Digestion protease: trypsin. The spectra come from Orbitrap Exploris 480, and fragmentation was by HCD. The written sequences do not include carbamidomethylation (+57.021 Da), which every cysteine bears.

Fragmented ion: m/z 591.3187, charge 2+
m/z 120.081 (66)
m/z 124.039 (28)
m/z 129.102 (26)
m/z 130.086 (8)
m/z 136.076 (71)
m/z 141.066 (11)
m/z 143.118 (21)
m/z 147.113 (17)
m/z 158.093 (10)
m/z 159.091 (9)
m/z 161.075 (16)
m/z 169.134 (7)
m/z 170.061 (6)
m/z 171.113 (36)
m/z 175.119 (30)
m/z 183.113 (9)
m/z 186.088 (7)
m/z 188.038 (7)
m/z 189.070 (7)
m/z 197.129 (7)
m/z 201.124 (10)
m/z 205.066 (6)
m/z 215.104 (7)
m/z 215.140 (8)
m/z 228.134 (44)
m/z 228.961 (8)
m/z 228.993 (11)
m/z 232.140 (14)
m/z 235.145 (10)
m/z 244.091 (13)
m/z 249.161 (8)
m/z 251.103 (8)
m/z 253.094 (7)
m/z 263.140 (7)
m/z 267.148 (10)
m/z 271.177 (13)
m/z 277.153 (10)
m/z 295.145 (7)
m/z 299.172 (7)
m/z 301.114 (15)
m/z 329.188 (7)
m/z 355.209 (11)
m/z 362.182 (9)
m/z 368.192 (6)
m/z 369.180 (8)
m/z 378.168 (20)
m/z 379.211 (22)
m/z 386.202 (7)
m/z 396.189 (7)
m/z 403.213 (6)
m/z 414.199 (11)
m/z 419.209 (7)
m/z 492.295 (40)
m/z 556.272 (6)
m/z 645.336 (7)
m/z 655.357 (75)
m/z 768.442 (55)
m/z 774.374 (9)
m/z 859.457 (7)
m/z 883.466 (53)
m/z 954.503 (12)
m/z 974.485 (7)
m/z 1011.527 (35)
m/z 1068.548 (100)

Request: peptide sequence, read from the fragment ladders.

The precursor appears at m/z 591.3187 with charge 2+; its neutral mass is 1180.623 Da.

y ions in order from the C-terminus, measured from water plus a proton (19.018):
y1 175.119: +156.101 = R
y2 232.140: +57.021 = G
y3 379.211: +147.071 = F
y4 492.295: +113.084 = L/I
y5 655.357: +163.062 = Y
y6 768.442: +113.085 = L/I
y7 883.466: +115.024 = D
y8 954.503: +71.037 = A
y9 1011.527: +57.024 = G
y10 1068.548: +57.021 = G
What remains between the final y ion and the whole peptide (MH+)? 113.08 = L/I

b series read N-terminus first; origin at a proton (1.007):
b2 171.113: +170.106 = maybe A + V, or G + L/I; order not shown
b3 228.134: +57.021 = G
b4 299.172: +71.038 = A
b5 414.199: +115.027 = D

The matching peptide is LGGADLYLFGR; 1180.624 Da is its calculated mass. Caveat: nothing in these steps tells L from I.

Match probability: 99%
Fragment annotation: 175.119 = y1, 232.140 = y2, 379.211 = y3, 492.295 = y4, 655.357 = y5, 768.442 = y6, 883.466 = y7, 954.503 = y8, 1011.527 = y9, 1068.548 = y10, 171.113 = b2, 228.134 = b3, 299.172 = b4, 414.199 = b5, 158.093 = y1-NH3, 362.182 = y3-NH3, 396.189 = b5-H2O, 143.118 = a2, 271.177 = a4, 386.202 = a5, 186.088 = GGA internal, 244.091 = GAD internal, 249.161 = LY-CO internal, 277.153 = LY internal, 301.114 = GGAD internal, 120.081 = immonium F, 136.076 = immonium Y